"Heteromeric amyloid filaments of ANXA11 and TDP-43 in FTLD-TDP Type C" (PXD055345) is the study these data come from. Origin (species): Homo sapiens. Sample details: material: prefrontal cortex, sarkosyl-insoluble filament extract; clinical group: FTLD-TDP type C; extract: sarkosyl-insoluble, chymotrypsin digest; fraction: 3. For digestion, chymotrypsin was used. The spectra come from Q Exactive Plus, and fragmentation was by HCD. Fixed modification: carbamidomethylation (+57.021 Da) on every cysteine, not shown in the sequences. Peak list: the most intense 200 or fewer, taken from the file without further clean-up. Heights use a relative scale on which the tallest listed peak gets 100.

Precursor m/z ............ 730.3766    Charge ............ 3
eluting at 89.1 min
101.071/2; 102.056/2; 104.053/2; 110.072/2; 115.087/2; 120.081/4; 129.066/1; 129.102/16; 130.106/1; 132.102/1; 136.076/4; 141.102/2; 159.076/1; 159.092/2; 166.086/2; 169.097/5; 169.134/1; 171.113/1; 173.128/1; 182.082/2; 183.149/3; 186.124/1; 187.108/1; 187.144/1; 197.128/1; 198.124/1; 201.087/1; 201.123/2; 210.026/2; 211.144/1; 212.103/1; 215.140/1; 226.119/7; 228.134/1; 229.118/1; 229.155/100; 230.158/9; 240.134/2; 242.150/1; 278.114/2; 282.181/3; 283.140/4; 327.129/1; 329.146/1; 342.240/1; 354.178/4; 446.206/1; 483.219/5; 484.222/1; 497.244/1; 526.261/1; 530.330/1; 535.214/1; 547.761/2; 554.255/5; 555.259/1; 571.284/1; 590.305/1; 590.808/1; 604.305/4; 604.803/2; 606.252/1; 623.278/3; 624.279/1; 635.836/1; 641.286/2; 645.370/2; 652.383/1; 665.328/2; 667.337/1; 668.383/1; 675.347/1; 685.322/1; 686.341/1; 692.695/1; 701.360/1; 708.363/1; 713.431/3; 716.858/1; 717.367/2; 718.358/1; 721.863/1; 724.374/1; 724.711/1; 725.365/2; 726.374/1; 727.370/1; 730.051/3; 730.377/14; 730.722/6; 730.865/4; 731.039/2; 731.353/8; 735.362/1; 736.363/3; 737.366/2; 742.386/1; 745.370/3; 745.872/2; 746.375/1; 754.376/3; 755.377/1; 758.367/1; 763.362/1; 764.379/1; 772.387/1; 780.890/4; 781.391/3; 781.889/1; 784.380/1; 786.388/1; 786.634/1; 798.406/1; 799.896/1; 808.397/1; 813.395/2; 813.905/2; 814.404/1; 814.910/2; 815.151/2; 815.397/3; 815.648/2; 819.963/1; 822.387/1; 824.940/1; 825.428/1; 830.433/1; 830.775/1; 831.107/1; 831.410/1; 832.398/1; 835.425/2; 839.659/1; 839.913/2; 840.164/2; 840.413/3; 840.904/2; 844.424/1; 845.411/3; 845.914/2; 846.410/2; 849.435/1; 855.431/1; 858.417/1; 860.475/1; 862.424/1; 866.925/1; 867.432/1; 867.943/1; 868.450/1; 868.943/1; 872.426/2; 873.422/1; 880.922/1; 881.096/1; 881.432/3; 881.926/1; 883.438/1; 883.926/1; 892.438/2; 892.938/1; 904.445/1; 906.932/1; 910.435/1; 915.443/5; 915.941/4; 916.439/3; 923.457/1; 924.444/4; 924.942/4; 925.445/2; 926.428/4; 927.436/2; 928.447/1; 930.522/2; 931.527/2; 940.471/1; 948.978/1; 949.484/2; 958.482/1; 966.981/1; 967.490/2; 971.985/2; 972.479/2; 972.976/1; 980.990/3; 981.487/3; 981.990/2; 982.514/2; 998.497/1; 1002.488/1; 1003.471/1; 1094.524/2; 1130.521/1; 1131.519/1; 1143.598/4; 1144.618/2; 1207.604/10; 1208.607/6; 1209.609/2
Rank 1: KKM[+15.9949]TEEYPALPQGAEASLPL
Match confidence: secure, 99%
Modifications: oxidation on M3
Chemical formula: C97H157N23O32S
Theoretical neutral mass: 2188.1086 Da
Mass error: -0.3 ppm
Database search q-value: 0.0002
Protein's organism: Homo sapiens
Observed mass: 2188.108 Da
Order taken from the database: M3-E6, P8-A9, P11-Q12
Fragment annotation:
imm Q: 101.071
imm E: 102.056
imm M: 104.053
internal GA: 129.066
b2++: 129.102
y1: 132.102
imm Y: 136.076
internal PA-CO: 141.102
internal AS: 159.076
internal PA: 169.097
internal SL-CO: 173.128
internal PQ-CO: 198.124
internal AE: 201.087
internal SL: 201.123
y2-H2O: 211.144
internal PQ: 226.119
y2: 229.155
y2 isotope: 230.158
internal PAL: 282.181
internal PQG: 283.140
internal GAEA: 329.146
y3: 342.240
internal PQGA: 354.178
internal PQGAE: 483.219
internal PQGAE isotope: 484.222
b9++: 547.761
internal PQGAEA: 554.255
internal PQGAEA isotope: 555.259
b10++: 604.305
b10++ isotope: 604.803
b12++: 716.858
precursor-H2O+++: 724.374
precursor-H2O+++ isotope: 724.711
precursor+++: 730.377
b13-H2O++: 736.363
b13++: 745.370
b13++ isotope: 745.872
b13++ 2nd isotope: 746.375
b6: 763.362
b14-NH3++: 772.387
b14++: 780.890
b14++ isotope: 781.391
b14++ 2nd isotope: 781.889
b15++: 845.411
b15++ isotope: 845.914
b15++ 2nd isotope: 846.410
y9-NH3: 868.450
b16-NH3++: 872.426
b16++: 880.922
b17-H2O++: 915.443
b17-H2O++ isotope: 915.941
b17-H2O++ 2nd isotope: 916.439
b17++: 924.444
b17++ isotope: 924.942
b17++ 2nd isotope: 925.445
b7: 926.428
b7 isotope: 927.436
b7 2nd isotope: 928.447
b18-H2O++: 971.985
b18-H2O++ isotope: 972.479
b18-H2O++ 2nd isotope: 972.976
b18++: 980.990
b18++ isotope: 981.487
b18++ 2nd isotope: 981.990
y10: 982.514
b9: 1094.524
b10-CH4SO: 1143.598
b10: 1207.604
b10 isotope: 1208.607
b10 2nd isotope: 1209.609